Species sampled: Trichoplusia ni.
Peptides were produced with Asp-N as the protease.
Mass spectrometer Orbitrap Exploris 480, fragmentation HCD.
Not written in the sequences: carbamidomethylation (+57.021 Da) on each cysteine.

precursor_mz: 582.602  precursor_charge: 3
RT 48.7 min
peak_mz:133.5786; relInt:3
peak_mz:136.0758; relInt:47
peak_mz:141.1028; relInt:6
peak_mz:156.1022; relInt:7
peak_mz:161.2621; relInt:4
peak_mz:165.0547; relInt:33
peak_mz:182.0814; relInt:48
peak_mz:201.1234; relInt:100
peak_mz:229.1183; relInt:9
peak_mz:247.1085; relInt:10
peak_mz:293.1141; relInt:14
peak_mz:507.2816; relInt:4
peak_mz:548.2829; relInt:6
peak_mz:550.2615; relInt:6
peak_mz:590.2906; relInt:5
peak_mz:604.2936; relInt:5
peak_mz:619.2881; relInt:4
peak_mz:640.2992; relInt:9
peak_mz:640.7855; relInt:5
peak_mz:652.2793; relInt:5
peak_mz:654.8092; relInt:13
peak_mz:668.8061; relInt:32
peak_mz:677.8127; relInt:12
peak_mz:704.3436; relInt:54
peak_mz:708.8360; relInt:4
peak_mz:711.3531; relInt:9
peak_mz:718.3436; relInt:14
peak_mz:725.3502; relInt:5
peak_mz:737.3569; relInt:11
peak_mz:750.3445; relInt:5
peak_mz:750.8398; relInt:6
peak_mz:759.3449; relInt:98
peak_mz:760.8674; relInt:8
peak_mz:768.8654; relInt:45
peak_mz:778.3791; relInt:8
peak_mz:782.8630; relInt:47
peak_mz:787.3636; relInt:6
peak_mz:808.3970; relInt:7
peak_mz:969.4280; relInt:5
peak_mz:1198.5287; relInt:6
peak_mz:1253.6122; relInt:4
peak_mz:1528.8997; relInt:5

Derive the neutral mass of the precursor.
1744.784 Da, the result of (m/z minus 1.00728) times 3.

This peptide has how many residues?
14 residues long.

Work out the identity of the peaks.
136.0758 -> immonium Y, 182.0814 -> y(1), 201.1234 -> a(2), 229.1183 -> b(2), 293.1141 -> y(2)-H2O, 548.2829 -> b(4), 550.2615 -> int YRTE, 640.2992 -> b(10)^2, 668.8061 -> b(11)^2, 677.8127 -> y(11)^2, 718.3436 -> b(12)^2, 737.3569 -> y(6), 750.3445 -> y(12)-H2O^2, 750.8398 -> y(12)-H2O^2 isotope, 759.3449 -> y(12)^2, 778.3791 -> b(6), 782.8630 -> b(13)^2, 808.3970 -> y(7), 1198.5287 -> y(10)

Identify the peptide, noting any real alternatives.
DIYRTECANRGVEY, probability 99%

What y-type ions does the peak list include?
y1, y6, y7, y10, y11 and y12.

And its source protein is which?
Transcription-associated protein 1 isoform X1 (LOC113501572, A0A7E5WD32), residues 3607 to 3620.

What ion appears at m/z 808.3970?
Ion: y(7). m/z: 808.3970. Corresponds to the last 7 residues (ANRGVEY), charge 1+.

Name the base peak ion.
The ion at m/z 201.1234 is a(2), corresponding to the first 2 residues (DI), charge 1+, minus CO.